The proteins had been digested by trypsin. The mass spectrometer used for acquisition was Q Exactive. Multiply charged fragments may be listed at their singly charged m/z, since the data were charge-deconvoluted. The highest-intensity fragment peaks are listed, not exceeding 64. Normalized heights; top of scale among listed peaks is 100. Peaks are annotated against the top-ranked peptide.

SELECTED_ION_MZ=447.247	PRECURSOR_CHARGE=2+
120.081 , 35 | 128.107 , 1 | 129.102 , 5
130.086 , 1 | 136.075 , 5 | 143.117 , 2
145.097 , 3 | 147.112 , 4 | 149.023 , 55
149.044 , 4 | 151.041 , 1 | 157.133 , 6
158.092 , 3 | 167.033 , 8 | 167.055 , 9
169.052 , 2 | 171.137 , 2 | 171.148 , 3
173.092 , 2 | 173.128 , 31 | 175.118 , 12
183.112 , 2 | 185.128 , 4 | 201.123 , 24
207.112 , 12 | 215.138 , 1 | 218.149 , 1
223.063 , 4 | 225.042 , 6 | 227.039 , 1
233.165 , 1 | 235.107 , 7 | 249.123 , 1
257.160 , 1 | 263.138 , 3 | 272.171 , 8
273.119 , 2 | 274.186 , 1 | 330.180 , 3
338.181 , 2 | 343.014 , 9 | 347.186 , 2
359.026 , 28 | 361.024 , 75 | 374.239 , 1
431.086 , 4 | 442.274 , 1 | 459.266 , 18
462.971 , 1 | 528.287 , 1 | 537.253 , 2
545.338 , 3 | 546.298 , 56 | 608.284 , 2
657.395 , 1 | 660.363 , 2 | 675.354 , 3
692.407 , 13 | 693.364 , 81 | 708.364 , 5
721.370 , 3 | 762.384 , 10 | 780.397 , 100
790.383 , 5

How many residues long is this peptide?
It has 8 residues.

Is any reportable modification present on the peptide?
No, there is none to report.

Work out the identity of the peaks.
y(1) +R (175.118) | y(2) +V (274.186) | y(4) +GQ (459.266) | y(5) +S (546.298) | y(6) +F (693.364) | y(6)^2+ (347.186) | y(7) +S (780.397) | b(2) +IS (201.123) | y(1)-NH3 (158.092) | y(2)-NH3 (257.160) | y(5)-H2O (528.287) | y(6)-H2O (675.354) | y(6)-H2O^2+ (338.181) | y(7)-H2O (762.384) | b(2)-H2O (183.112) | b(3)-H2O (330.180) | a(2) (173.128) | int. SF-CO (207.112) | int. SF (235.107) | int. SGQ (273.119) | F immonium (120.081)

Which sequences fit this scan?
ISFSGQVR
Chance of being right: 99%
Not ruled out: n/a